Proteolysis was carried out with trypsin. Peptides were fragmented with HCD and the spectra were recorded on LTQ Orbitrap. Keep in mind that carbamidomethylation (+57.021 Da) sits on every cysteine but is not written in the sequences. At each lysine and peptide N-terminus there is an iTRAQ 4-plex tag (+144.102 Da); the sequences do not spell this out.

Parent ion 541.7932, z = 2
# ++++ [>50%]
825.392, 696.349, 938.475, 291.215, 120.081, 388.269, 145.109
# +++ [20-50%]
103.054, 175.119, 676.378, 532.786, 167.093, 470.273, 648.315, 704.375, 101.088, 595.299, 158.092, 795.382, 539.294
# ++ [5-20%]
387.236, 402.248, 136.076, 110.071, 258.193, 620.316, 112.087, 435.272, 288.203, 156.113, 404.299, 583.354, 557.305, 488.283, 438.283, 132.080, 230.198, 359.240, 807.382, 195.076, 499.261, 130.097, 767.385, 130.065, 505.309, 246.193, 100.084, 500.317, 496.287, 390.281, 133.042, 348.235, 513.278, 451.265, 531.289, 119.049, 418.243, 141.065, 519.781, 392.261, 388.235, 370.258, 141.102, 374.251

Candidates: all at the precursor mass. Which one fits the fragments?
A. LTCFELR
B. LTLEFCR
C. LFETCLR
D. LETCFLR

Choose D, LETCFLR.

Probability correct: 99%
Matched peaks: 112.087 = immonium R-NH3, 120.081 = immonium F, 133.042 = immonium C(cam), 145.109 = whole tag, 158.092 = y1-NH3, 175.119 = y1, 230.198 = a1, 258.193 = b1, 288.203 = y2, 359.240 = a2, 387.236 = b2, 418.243 = y3-NH3, 435.272 = y3, 470.273 = b3-H2O, 488.283 = b3, 532.786 = prec-H2O 2+, 595.299 = y4, 620.316 = a4, 648.315 = b4, 696.349 = y5, 767.385 = a5, 795.382 = b5, 807.382 = y6-H2O, 825.392 = y6